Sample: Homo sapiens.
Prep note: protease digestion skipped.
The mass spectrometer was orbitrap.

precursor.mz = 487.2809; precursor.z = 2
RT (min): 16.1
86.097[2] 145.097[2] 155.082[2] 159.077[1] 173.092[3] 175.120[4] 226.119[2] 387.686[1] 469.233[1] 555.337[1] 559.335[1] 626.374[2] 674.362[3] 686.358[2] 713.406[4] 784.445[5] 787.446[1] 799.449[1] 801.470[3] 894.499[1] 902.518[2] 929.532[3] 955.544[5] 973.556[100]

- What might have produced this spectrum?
  ATASAQRIR, probability 99%

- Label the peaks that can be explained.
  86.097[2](imm L/I) 145.097[2](a(2)) 155.082[2](b(2)-H2O) 159.077[1](?) 173.092[3](b(2)) 175.120[4](y(1)) 226.119[2](b(3)-H2O) 387.686[1](?) 469.233[1](?) 555.337[1](y(4)-NH3) 559.335[1](?) 626.374[2](y(5)-NH3) 674.362[3](?) 686.358[2](b(7)) 713.406[4](y(6)-NH3) 784.445[5](y(7)-NH3) 787.446[1](?) 799.449[1](b(8)) 801.470[3](y(7)) 894.499[1](?) 902.518[2](y(8)) 929.532[3](?) 955.544[5](?) 973.556[100](prec)

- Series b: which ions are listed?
  b2, b7 and b8.

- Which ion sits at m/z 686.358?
  Peak at m/z 686.358, assigned b(7): the first 7 residues (ATASAQR), charge 1+.